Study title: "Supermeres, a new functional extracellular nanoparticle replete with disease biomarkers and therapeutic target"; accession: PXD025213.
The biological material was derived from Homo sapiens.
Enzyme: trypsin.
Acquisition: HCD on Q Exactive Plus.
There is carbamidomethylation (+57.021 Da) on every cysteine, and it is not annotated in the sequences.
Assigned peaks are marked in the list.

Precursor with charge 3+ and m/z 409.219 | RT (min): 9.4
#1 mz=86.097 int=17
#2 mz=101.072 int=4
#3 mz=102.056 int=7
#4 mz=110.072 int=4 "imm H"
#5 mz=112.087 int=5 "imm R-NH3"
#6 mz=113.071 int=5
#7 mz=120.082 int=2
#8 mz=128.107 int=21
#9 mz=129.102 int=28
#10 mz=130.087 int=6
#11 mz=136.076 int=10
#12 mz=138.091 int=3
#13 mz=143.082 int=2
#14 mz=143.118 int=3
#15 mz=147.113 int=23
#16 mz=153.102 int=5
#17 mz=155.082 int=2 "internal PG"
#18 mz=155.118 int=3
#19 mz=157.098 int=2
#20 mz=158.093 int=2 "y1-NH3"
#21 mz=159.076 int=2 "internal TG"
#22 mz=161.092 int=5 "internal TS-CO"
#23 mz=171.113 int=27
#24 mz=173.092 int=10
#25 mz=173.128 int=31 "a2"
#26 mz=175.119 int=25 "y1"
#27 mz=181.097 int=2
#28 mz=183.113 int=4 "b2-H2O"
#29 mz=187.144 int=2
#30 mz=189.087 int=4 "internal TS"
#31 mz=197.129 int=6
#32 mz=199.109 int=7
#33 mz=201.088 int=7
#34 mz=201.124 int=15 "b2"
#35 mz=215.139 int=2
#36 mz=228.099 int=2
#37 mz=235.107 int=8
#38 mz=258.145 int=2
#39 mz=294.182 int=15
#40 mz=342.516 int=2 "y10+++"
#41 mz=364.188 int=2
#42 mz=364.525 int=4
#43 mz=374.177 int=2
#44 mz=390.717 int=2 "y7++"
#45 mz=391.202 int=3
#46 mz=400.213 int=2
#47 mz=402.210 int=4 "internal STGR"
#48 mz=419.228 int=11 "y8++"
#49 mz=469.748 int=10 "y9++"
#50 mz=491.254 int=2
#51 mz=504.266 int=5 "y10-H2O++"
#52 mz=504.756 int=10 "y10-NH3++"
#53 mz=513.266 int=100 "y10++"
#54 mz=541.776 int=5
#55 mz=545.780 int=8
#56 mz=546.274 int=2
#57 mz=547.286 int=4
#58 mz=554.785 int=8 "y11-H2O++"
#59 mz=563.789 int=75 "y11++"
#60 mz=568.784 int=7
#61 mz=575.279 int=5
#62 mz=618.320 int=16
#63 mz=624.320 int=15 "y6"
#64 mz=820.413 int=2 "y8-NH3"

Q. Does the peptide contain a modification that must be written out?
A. No reportable modification.

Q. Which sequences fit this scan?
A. VTSTGRPGHASR
Certainty: 99%